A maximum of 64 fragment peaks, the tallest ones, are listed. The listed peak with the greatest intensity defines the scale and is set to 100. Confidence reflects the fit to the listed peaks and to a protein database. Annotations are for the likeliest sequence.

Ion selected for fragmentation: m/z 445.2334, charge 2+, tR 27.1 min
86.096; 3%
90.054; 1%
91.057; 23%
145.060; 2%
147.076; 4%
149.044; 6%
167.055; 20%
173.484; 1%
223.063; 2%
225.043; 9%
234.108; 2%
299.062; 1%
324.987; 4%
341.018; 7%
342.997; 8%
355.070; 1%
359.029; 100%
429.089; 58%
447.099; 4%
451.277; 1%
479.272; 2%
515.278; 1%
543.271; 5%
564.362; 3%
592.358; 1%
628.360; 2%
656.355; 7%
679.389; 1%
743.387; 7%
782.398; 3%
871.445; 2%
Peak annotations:
90.05 y1
147.08 y2
234.11 y3
515.28 y6
543.27 b5
656.36 b6
743.39 b7
479.27 b5-CH4SO
592.36 b6-CH4SO
679.39 b7-CH4SO
782.40 b8-H2O
628.36 a6
86.10 imm(L/I)
Peptide call: RM(+15.99)APALSGA
Estimated probability: 0.90
Mods: oxidation on M2
Share of listed intensity explained: 14%
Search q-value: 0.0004
Protein: Serine/arginine repetitive matrix protein 2 (SRRM2, Q9UQ35)
Residues: 2370-2378
Protein's organism: Homo sapiens
Residues whose order the peaks leave open: R1-A3, P4-A5

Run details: The sample under study is from Homo sapiens. Experimental condition: run type: fraction series; strain: SK-N-MC expressing HLA-A*02:01; material: cells; health: Ewing sarcoma; treatment: untreated; extract: HLA class I peptides (bb7.2 immunoprecipitation); fraction: 4. These are peptides measured without any protease digest. Measurements were performed with Orbitrap Fusion as the instrument.